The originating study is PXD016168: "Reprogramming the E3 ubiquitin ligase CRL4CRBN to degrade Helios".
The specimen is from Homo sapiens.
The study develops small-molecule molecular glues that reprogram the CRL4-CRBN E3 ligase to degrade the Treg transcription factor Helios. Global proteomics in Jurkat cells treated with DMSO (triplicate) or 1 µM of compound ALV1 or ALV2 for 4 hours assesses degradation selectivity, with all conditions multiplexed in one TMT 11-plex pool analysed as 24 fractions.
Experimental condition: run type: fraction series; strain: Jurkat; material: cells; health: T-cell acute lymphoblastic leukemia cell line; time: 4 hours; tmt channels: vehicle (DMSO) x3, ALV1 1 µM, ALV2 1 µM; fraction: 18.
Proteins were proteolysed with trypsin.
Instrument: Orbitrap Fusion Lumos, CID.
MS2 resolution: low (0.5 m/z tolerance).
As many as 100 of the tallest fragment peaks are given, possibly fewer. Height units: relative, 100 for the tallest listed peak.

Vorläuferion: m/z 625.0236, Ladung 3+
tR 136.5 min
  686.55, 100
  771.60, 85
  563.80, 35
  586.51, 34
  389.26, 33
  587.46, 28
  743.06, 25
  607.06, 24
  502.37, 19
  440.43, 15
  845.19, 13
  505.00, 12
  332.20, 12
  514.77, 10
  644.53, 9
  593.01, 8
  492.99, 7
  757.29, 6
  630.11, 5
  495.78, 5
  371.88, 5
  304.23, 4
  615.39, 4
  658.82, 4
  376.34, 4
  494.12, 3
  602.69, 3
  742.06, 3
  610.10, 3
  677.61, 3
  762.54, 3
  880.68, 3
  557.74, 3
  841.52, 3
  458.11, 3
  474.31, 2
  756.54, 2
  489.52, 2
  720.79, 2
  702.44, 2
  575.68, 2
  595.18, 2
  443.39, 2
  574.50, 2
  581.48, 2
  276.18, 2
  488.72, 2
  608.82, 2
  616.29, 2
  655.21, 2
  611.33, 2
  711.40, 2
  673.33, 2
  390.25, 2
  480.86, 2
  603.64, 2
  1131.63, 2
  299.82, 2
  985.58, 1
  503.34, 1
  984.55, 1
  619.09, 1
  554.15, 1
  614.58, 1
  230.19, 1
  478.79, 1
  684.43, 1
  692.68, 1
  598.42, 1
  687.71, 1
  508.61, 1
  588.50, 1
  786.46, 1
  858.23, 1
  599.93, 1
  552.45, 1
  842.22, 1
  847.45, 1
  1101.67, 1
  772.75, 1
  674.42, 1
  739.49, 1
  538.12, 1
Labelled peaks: 376.34 = y1+ +K[TMT6plex], 489.52 = y2+ +L, 586.51 = y3+ +P, 371.88 = y4++ +R, 440.43 = y5++ +H, 505.00 = y6++ +E, 630.11 = y8++ +SY, 686.55 = y9++ +L, 743.06 = y10++ +I, 771.60 = y11++ +G, 514.77 = y11+++, 845.19 = y12++ +F, 563.80 = y12+++, 880.68 = y13++ +A, 332.20 = b3+ +[Acetyl]-AAF, 389.26 = b4+ +G, 502.37 = b5+ +I, 615.39 = b6+ +L, 702.44 = b7+ +S, 644.53 = b11++, 677.61 = y9-H2O++, 762.54 = y11-H2O++, 304.23 = a3+, 474.31 = a5+, 390.25 = b4+ M+1, 503.34 = b5+ M+1, 616.29 = b6+ M+1
Assignment: [Acetyl]-AAFGILSYEHRPLK[TMT6plex]
Match confidence: firm, 99%
Modifications: acetylation on the N-terminus and a TMT 6/10/11-plex tag on K14; Chemical formula: C85[13C]4H138N21[15N]O22; Precursor mass error: +1.6 ppm; Backbone bonds with an ion: 13 of 13; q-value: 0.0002; Protein: Mediator of RNA polymerase II transcription subunit 12 (MED12, Q93074); Residues: 2-15; Organism: Homo sapiens; Precursor neutral mass: 1872.049 Da